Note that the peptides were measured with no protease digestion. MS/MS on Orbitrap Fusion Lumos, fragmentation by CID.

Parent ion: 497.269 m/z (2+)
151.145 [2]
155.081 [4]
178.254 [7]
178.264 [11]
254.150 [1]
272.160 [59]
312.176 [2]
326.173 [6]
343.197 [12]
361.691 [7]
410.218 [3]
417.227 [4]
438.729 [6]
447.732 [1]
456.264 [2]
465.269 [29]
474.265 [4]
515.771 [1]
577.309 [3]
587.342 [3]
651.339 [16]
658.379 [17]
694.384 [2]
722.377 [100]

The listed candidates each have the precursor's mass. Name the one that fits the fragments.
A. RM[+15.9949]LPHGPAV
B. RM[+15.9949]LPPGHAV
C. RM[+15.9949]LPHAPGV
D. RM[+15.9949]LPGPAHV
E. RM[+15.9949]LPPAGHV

Best fit: C
Tally of matched b and y ions: 6 for A, 3 for B, 10 for C, 3 for D and 3 for E.

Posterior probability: 99%
What each peak is: internal-PG = 155.081, y3-H2O+ = 254.150, y3+ = 272.160, b5++ = 326.173, y4+ = 343.197, b6++ = 361.691, b7++ = 410.218, b3+ = 417.227, b8++ = 438.729, parent-CH4SO++ = 465.269, y6+ = 577.309, b5-CH4SO+ = 587.342, b5+ = 651.339, b6-CH4SO+ = 658.379, a6+ = 694.384, b6+ = 722.377